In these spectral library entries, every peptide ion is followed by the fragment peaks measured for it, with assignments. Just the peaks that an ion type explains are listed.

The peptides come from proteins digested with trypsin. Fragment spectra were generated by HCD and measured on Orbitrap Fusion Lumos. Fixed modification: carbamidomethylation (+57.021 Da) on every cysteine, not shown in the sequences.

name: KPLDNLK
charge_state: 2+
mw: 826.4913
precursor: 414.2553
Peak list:
129.103:100 (y1-H2O); 130.087:42 (y1-NH3); 147.113:48 (y1);
226.156:9 (b2); 260.198:8 (y2); 326.173:17 (int. PLD);
343.162:13 (int. LDN); 350.207:20 (y6^2); 374.241:17 (y3);
440.215:34 (int. PLDN); 472.243:7 (y4-NH3); 489.270:26 (y4);
551.285:10 (b5-NH3); 602.354:28 (y5); 681.398:7 (b6);
682.385:11 (y6-NH3); 699.407:89 (y6)
$$$$
Assignment confidence: 99%

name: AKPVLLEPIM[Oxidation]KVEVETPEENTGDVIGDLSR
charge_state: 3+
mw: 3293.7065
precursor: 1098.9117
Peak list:
169.134:22 (int. PV-CO); 175.120:9 (y1); 197.129:28 (int. PV);
200.140:14 (b2); 227.102:9 (int. EP); 310.213:34 (int. PVL);
375.237:26 (y3); 423.297:16 (int. PVLL); 547.284:26 (y5);
552.339:26 (int. PVLLE); 622.432:8 (b6); 660.371:14 (y6);
759.439:23 (y7); 931.487:26 (y9); 1032.536:17 (y10);
1146.579:24 (y11); 1275.617:19 (y12); 1328.637:9 (y24-NH3^2);
1404.654:9 (y13); 1484.681:10 (y14-NH3); 1501.715:100 (y14);
1602.765:23 (y15)
$$$$
Assignment confidence: 98%

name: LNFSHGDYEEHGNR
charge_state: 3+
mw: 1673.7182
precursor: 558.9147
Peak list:
110.072:100 (imm H); 120.081:27 (imm F); 136.076:29 (imm Y);
175.119:57 (y1); 195.086:16 (int. HG); 211.109:25 (b2-NH3);
225.098:29 (int. SH); 228.136:61 (b2); 242.126:42 (y4^2);
297.640:18 (y5-H2O^2); 346.184:64 (y3); 452.696:15 (y7^2);
483.237:51 (y4); 538.726:45 (y9^2); 553.239:15 (prec-NH3^3);
607.254:90 (y10^2); 612.286:33 (y5); 650.771:59 (y11^2);
724.304:36 (y12^2); 741.326:20 (y6); 781.325:21 (y13^2);
904.400:23 (y7); 1019.428:18 (y8); 1076.442:85 (y9)
$$$$
Assignment confidence: 99%